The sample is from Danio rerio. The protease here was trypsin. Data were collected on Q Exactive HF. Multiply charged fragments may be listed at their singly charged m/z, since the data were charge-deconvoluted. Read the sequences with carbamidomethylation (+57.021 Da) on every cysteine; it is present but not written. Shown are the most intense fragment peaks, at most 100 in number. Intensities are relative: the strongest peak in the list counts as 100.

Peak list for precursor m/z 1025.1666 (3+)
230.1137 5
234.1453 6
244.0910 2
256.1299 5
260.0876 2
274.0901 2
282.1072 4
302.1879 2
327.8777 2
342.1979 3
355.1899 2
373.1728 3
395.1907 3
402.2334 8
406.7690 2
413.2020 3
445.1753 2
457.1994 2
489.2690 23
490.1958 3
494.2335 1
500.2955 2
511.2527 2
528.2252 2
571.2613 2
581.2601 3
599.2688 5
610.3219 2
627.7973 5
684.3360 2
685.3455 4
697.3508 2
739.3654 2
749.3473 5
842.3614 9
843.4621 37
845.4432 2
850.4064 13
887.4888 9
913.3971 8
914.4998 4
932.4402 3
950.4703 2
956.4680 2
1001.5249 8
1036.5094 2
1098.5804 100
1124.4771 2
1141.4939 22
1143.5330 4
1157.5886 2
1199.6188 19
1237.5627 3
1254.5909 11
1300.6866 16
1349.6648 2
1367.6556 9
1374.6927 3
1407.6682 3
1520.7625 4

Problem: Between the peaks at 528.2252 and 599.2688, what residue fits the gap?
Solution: Gap: 71.0436 | Match: alanine (A) | Residue mass: 71.0371

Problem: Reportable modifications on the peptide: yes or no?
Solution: No.

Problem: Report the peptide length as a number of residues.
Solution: It contains 31 residues.

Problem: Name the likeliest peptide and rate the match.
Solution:
1. DPSLDANEALDILSGDFTTPSAPSAVSPASK - 0.99

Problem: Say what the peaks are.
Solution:
234.1453	y2 +SK
402.2334	y4 +PA
489.2690	y5 +S
843.4621	y9
914.4998	y10 +A
1001.5249	y11 +S
1098.5804	y12 +P
1199.6188	y13 +T
1300.6866	y14 +T
413.2020	b4
528.2252	b5 +D
599.2688	b6 +A
842.3614	b8 +NE
913.3971	b9 +A
1141.4939	b11 +LD
1254.5909	b12 +I
1367.6556	b13 +L
282.1072	b3-H2O
395.1907	b4-H2O
581.2601	b6-H2O
1124.4771	b11-NH3
1237.5627	b12-NH3
1349.6648	b13-H2O
244.0910	internal NE
256.1299	internal PSA
260.0876	internal SGD
373.1728	internal LSGD
511.2527	internal PSAPSA